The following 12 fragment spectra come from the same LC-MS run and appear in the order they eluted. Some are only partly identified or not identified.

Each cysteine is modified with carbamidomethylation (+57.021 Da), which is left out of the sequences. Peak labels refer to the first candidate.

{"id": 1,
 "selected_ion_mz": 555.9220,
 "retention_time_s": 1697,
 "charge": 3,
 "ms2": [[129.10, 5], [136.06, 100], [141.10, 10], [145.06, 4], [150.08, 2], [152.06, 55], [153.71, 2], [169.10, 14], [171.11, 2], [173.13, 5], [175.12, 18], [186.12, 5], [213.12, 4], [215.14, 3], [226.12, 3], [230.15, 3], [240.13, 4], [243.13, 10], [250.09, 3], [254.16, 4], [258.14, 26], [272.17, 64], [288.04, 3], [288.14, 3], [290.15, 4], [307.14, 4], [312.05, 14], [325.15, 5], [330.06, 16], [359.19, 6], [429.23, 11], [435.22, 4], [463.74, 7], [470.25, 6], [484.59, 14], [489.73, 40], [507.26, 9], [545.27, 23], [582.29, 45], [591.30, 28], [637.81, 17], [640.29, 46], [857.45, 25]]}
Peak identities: [(272.17, "y2"), (640.29, "y12++"), (591.30, "y12-H3PO4++"), (258.14, "b3"), (857.45, "y8"), (545.27, "y5"), (175.12, "y1"), (429.23, "y8++"), (507.26, "y10-H3PO4++"), (463.74, "y9-H3PO4++"), (240.13, "b3-H2O"), (254.16, "y2-H2O"), (145.06, "b2"), (230.15, "a3")]
Top hit: SGLEPASS[+79.9663]PSKGSEPR 95%
Backbone bonds with an ion: 7 of 15; Source protein: Nuclear receptor corepressor 2 (NCOR2, Q9Y618); Residues: 1964-1979; Neutral mass: 1664.744 Da

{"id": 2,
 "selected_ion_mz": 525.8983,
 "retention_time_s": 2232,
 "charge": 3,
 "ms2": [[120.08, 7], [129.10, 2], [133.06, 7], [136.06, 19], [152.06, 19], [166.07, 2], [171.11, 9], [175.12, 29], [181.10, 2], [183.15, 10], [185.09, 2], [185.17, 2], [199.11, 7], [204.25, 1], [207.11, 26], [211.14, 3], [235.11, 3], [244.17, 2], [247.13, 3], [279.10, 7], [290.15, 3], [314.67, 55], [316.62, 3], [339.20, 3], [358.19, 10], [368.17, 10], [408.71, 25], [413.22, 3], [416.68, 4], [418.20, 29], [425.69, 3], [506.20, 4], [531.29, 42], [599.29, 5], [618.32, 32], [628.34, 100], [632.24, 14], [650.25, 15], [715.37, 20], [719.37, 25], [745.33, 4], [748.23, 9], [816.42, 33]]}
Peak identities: [(628.34, "y5"), (314.67, "y5++"), (531.29, "y4"), (175.12, "y1"), (418.20, "y3"), (715.37, "y6"), (650.25, "b7-H3PO4"), (183.15, "PL-CO internal"), (358.19, "y6++"), (748.23, "b7"), (506.20, "b5-H3PO4"), (290.15, "y2"), (425.69, "b9-H3PO4++"), (211.14, "PL internal"), (185.09, "b2")]
Top hit: SPS[+79.9663]HDGSLSPLQDR 60%; or S[+79.9663]PSHDGSLSPLQDR 30%; or SPSHDGS[+79.9663]LSPLQDR 5%
The site of the modification is ambiguous.
Source protein: Protein phosphatase 1 regulatory subunit 14A (PPP1R14A, Q96A00); Residues: 128-141; Neutral mass: 1574.673 Da

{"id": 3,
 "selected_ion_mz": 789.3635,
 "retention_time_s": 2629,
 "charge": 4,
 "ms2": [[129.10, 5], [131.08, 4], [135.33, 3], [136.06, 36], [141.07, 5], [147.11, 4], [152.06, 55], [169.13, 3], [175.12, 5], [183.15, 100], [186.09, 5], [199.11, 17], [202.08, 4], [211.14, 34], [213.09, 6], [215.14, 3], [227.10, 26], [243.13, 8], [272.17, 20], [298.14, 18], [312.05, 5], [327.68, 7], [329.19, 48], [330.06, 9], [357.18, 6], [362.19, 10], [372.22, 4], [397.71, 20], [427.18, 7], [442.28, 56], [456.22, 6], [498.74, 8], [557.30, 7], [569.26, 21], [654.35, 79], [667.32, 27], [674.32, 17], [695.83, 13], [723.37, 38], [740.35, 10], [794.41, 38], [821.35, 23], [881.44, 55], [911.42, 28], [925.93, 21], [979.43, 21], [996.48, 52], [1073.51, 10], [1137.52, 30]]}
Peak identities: [(183.15, "a2"), (654.35, "y6"), (442.28, "y4"), (881.44, "y9-H3PO4"), (996.48, "y10-H3PO4"), (329.19, "y3"), (723.37, "y7-H3PO4"), (794.41, "y8-H3PO4"), (211.14, "b2"), (227.10, "PE internal"), (821.35, "y7"), (979.43, "y9"), (272.17, "y2"), (397.71, "y8-H3PO4++"), (298.14, "PEA internal"), (199.11, "PE-CO internal"), (674.32, "b12++"), (362.19, "y7-H3PO4++"), (498.74, "y10-H3PO4++"), (427.18, "PEAE internal"), (557.30, "y5"), (327.68, "y6++"), (213.09, "PD internal"), (186.09, "NA internal"), (175.12, "y1"), (202.08, "SN internal")]
Top hit: PIPEAEEAQRPEPVGTSSNADSAS[+79.9663]PDLGPR 90%
Backbone bonds with an ion: 10 of 29; Source protein: Epidermal growth factor receptor kinase substrate 8-like protein 1 (EPS8L1, Q8TE68); Residues: 216-245; Neutral mass: 3153.425 Da

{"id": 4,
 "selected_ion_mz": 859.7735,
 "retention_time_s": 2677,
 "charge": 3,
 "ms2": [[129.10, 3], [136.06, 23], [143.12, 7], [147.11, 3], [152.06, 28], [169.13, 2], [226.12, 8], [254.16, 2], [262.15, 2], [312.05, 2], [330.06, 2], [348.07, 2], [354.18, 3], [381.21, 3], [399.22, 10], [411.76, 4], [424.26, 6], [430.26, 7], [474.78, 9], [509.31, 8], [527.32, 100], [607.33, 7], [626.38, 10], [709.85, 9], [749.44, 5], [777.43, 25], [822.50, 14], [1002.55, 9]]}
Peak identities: [(527.32, "y5"), (777.43, "b7"), (822.50, "y8"), (626.38, "y6"), (1002.55, "b9"), (509.31, "y5-H2O"), (226.12, "PQ internal"), (143.12, "a2"), (430.26, "y4"), (607.33, "PRPQQ internal"), (424.26, "b4"), (749.44, "a7"), (411.76, "y8++"), (381.21, "VPPS internal"), (354.18, "PQQ internal"), (129.10, "y1-H2O"), (147.11, "y1"), (254.16, "PR internal")]
Top hit: GLPRPQQPQQEEVTS[+79.9663]PVVPPSVK 75%; or GLPRPQQPQQEEVT[+79.9663]SPVVPPSVK 10%
The site of the modification is ambiguous.
Source protein: Nuclear receptor-binding protein (NRBP1, Q9UHY1); Residues: 408-430; Neutral mass: 2576.299 Da

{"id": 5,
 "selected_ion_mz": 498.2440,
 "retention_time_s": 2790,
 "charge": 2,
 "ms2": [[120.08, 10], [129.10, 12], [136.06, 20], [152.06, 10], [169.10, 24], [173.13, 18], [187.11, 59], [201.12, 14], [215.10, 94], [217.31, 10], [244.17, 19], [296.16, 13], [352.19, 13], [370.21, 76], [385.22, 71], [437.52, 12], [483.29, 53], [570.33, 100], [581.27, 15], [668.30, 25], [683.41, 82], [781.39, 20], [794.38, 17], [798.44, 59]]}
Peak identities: [(570.33, "y6-H3PO4"), (215.10, "b2"), (683.41, "y7-H3PO4"), (370.21, "y4-H3PO4"), (798.44, "y8-H3PO4"), (187.11, "a2"), (483.29, "y5-H3PO4"), (668.30, "y6"), (781.39, "y7"), (244.17, "y2"), (173.13, "LS-CO internal"), (581.27, "y5"), (201.12, "LS internal"), (129.10, "y1-H2O")]
Top hit: VDLSLGS[+79.9663]PK 99%
Backbone bonds with an ion: 4 of 8; Source protein: Neuroblast differentiation-associated protein AHNAK (AHNAK, Q09666); Residues: 505-513; Neutral mass: 994.473 Da

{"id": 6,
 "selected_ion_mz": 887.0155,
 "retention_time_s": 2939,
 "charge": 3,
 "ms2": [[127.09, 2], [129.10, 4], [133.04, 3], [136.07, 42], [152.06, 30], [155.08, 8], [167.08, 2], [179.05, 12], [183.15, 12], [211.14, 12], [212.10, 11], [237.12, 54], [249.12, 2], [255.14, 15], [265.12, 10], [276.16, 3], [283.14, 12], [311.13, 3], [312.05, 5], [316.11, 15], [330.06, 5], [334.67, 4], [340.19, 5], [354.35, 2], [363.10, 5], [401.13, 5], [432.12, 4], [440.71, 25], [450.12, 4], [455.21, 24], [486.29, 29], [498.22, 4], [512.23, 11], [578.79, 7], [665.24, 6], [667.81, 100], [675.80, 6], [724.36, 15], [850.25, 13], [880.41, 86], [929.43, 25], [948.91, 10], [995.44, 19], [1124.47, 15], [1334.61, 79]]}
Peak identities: [(667.81, "y11++"), (880.41, "y7"), (1334.61, "y11"), (237.12, "a2"), (440.71, "y7++"), (455.21, "PLED internal"), (995.44, "y8"), (1124.47, "y9"), (316.11, "y2"), (724.36, "y12++"), (850.25, "b7"), (183.15, "IP-CO internal"), (211.14, "IP internal"), (179.05, "y1"), (512.23, "y4"), (265.12, "b2"), (948.91, "y16++"), (665.24, "b6-H3PO4"), (363.10, "DSC internal"), (340.19, "PLE internal"), (498.22, "y8++"), (450.12, "DSCS internal"), (334.67, "y5++"), (432.12, "b3"), (133.04, "immonium C(cam)")]
Top hit: TYS[+79.9663]DTDSCSDIPLEDPDRPVHC 85%; or TYSDT[+79.9663]DSCSDIPLEDPDRPVHC 5%; or T[+79.9663]YSDTDSCSDIPLEDPDRPVHC 5%
The site of the modification is ambiguous.
Backbone bonds with an ion: 13 of 21; Source protein: Pleckstrin homology domain-containing family A member 3 (PLEKHA3, Q9HB20); Residues: 242-263; Neutral mass: 2658.025 Da

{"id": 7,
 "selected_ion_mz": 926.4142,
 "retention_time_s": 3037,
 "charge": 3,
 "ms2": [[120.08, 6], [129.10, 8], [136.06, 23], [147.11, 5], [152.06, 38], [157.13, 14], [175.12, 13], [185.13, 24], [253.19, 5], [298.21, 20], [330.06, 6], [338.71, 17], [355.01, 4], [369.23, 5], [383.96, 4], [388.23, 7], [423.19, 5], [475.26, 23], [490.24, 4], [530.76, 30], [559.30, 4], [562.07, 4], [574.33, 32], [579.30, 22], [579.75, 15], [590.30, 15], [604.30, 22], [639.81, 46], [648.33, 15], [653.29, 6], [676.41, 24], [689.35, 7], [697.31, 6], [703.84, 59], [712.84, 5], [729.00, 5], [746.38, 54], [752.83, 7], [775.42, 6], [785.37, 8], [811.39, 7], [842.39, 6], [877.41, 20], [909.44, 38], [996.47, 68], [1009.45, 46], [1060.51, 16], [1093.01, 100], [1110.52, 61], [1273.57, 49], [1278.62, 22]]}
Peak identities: [(996.47, "y10"), (1110.52, "y11"), (703.84, "b13-H2O++"), (746.38, "y8"), (639.81, "b12-H2O++"), (909.44, "y9"), (574.33, "y6"), (530.76, "b10-H2O++"), (475.26, "y5"), (604.30, "b11-H2O++"), (1278.62, "b12-H2O"), (579.30, "b5"), (1060.51, "b10-H2O"), (175.12, "y1"), (388.23, "y4"), (689.35, "y7"), (120.08, "immonium F"), (775.42, "b7"), (423.19, "b4"), (712.84, "b13++")]
Top hit: N[+0.9840]GLHRPVSTDFAQY[+79.9663]NSYGDVSGGVR 90%
Backbone bonds with an ion: 13 of 24; Source protein: Actin-binding LIM protein 1 (ABLIM1, O14639); Residues: 662-686; Neutral mass: 2776.221 Da

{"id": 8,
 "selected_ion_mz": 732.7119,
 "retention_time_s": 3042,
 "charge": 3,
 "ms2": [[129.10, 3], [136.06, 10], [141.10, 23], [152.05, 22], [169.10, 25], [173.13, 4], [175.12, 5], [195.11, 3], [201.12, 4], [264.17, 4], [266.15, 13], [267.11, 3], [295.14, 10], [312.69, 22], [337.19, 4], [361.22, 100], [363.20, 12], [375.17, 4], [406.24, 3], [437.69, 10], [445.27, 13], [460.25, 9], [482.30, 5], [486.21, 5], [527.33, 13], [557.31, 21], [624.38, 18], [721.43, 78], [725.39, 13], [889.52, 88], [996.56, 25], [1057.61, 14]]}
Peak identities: [(361.22, "y7++"), (889.52, "y9"), (721.43, "y7"), (169.10, "PA internal"), (141.10, "PA-CO internal"), (312.69, "y6++"), (557.31, "PPPPPA internal"), (624.38, "y6"), (1057.61, "y11"), (266.15, "PPA internal"), (445.27, "y9++"), (527.33, "y5"), (363.20, "PPPA internal"), (460.25, "PPPPA internal"), (175.12, "y1"), (264.17, "y5++"), (337.19, "PAPA internal"), (173.13, "a2"), (201.12, "b2"), (195.11, "PP internal")]
Top hit: SLNST[+79.9663]PPPPPAPAPAPPPALAR 55%; or SLNS[+79.9663]TPPPPPAPAPAPPPALAR 30%
The site of the modification is ambiguous.
Source protein: Epidermal growth factor receptor kinase substrate 8-like protein 1 (EPS8L1, Q8TE68); Residues: 549-570; Neutral mass: 2195.114 Da

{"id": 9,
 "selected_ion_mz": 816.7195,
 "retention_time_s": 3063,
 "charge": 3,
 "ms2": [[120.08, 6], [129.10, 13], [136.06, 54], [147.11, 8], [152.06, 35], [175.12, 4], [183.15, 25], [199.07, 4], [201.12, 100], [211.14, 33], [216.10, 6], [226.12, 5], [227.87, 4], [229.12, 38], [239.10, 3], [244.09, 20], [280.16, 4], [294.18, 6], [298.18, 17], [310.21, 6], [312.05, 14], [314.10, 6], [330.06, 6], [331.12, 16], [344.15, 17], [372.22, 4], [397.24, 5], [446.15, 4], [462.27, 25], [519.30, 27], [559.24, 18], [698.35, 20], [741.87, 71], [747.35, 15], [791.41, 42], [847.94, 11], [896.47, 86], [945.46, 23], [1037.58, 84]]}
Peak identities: [(201.12, "a2"), (896.47, "y17-H3PO4++"), (1037.58, "y9"), (741.87, "y14-H3PO4++"), (791.41, "y15-H3PO4++"), (229.12, "b2"), (211.14, "PL internal"), (519.30, "y9++"), (183.15, "PL-CO internal"), (462.27, "y4"), (945.46, "y17++"), (698.35, "y13-H3PO4++"), (244.09, "DQ internal"), (559.24, "b5"), (298.18, "SPL internal"), (344.15, "b3"), (331.12, "DQS internal"), (747.35, "y13++"), (129.10, "y1-H2O"), (847.94, "y16-H3PO4++"), (147.11, "y1"), (216.10, "QS internal"), (310.21, "PLV internal"), (294.18, "y2"), (120.08, "immonium F"), (226.12, "PQ internal"), (280.16, "SPL-H2O internal")]
Top hit: DLDQSPLVSSSDS[+79.9663]PPRPQPAFK 60%; or DLDQSPLVSSS[+79.9663]DSPPRPQPAFK 20%; or DLDQSPLVSS[+79.9663]SDSPPRPQPAFK 20%
The site of the modification is ambiguous.
Source protein: Reticulon-4 (RTN4, Q9NQC3); Residues: 3-24; Neutral mass: 2447.137 Da

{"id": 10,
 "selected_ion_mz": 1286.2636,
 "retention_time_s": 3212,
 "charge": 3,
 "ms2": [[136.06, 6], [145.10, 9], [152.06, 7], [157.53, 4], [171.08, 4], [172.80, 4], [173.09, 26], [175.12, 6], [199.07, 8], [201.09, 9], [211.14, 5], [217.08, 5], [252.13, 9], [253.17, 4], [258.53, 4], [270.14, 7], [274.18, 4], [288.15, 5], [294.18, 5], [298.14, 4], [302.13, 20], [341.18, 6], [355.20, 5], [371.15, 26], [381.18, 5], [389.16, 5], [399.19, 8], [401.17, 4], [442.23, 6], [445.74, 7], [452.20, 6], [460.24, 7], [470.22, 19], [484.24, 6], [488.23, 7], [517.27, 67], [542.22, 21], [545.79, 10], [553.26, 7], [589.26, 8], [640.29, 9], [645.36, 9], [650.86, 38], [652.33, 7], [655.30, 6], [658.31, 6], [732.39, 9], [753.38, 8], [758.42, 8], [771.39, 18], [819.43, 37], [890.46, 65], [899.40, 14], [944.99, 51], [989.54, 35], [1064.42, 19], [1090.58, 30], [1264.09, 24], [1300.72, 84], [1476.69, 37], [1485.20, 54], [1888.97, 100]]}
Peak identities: [(1888.97, "y18"), (1300.72, "y13"), (517.27, "y5"), (890.46, "y9"), (1485.20, "y29-H3PO4++"), (944.99, "y18++"), (650.86, "y13++"), (819.43, "y8"), (989.54, "y10"), (1090.58, "y11"), (371.15, "b4-H2O"), (173.09, "b2"), (1264.09, "y24++"), (302.13, "b3"), (470.22, "b5-H2O"), (771.39, "b8-H2O"), (545.79, "y11++"), (201.09, "AE internal"), (645.36, "y6"), (145.10, "a2"), (732.39, "y7"), (758.42, "y15++"), (199.07, "ES-H2O internal"), (589.26, "PFESQ internal"), (270.14, "SVT-H2O internal"), (460.24, "a5"), (445.74, "y9++"), (488.23, "b5"), (175.12, "y1"), (658.31, "b7-H2O"), (389.16, "b4"), (288.15, "SVT internal"), (217.08, "ES internal"), (211.14, "LP internal")]
Top hit: TAESVTSLPSQNNGTTS[+79.9663]PDPFESQPLTVASSKPSSAR picked at isotope +1 45%; or TAESVTSLPSQNN[+0.9840]GT[+79.9663]TSPDPFESQPLTVASSKPSSAR 25%; or TAESVTSLPSQNNGTT[+79.9663]SPDPFESQPLTVASSKPSSAR picked at isotope +1 5%
Neutral mass: 3855.769 Da (M+1 peak)

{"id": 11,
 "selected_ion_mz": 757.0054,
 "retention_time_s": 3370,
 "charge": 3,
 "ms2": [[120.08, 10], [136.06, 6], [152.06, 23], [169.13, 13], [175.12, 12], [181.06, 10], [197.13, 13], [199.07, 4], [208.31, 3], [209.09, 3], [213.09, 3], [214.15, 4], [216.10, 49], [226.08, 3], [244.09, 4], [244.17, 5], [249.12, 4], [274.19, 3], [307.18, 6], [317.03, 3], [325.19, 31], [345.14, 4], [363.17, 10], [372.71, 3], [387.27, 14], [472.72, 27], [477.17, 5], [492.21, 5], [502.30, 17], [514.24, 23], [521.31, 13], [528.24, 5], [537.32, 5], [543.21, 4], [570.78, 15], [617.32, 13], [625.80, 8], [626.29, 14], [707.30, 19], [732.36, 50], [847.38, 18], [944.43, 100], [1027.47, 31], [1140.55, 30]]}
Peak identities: [(944.43, "y8"), (732.36, "y6"), (216.10, "b2"), (325.19, "PVQ internal"), (1027.47, "y17++"), (1140.55, "y10-H3PO4"), (472.72, "y8++"), (514.24, "y9-H3PO4++"), (707.30, "b6"), (847.38, "y7"), (502.30, "y4"), (570.78, "y10-H3PO4++"), (387.27, "y3"), (617.32, "y5"), (169.13, "PV-CO internal"), (197.13, "PV internal"), (175.12, "y1"), (363.17, "b3"), (120.08, "immonium F"), (492.21, "FTNE internal"), (199.07, "b2-NH3"), (345.14, "TNE internal"), (244.09, "NE internal"), (249.12, "FT internal"), (274.19, "y2"), (226.08, "NE-H2O internal"), (213.09, "PD internal")]
Top hit: SQFTNEPVQLT[+79.9663]PDDDDIVR 99%
Backbone bonds with an ion: 11 of 18; Source protein: Protein kinase C iota type (PRKCI, P41743); Residues: 554-572; Neutral mass: 2267.994 Da

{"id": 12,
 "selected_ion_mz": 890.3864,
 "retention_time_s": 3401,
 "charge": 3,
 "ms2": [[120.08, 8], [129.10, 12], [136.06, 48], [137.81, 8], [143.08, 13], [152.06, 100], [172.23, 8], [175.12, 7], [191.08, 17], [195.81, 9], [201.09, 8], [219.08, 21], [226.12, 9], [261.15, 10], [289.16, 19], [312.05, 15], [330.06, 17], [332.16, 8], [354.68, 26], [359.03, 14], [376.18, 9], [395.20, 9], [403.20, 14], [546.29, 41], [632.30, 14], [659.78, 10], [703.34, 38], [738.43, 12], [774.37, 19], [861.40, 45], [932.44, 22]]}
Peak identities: [(861.40, "y8"), (703.34, "y6"), (932.44, "y9"), (774.37, "y7"), (289.16, "y2"), (632.30, "y5"), (175.12, "y1")]
Top hit: CTPGTGLGTS[+79.9663]PALAGDEAASAADLDNR picked at isotope +1 50%; or CT[+79.9663]PGTGLGTSPALAGDEAASAADLDNR picked at isotope +1 25%; or CTPGTGLGT[+79.9663]SPALAGDEAASAADLDNR picked at isotope +1 5%; or CTPGT[+79.9663]GLGTSPALAGDEAASAADLDNR picked at isotope +1 5%
The site of the modification is ambiguous.
Source protein: Insulin receptor substrate 1 (IRS1, P35568); Residues: 494-520; Neutral mass: 2668.137 Da (M+1 peak)

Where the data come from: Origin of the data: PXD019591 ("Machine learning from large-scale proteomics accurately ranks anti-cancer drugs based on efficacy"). The biological material was derived from Homo sapiens. Sample conditions: material: cancer cell line. enzyme=trypsin. The instrument in this experiment was Q Exactive Plus.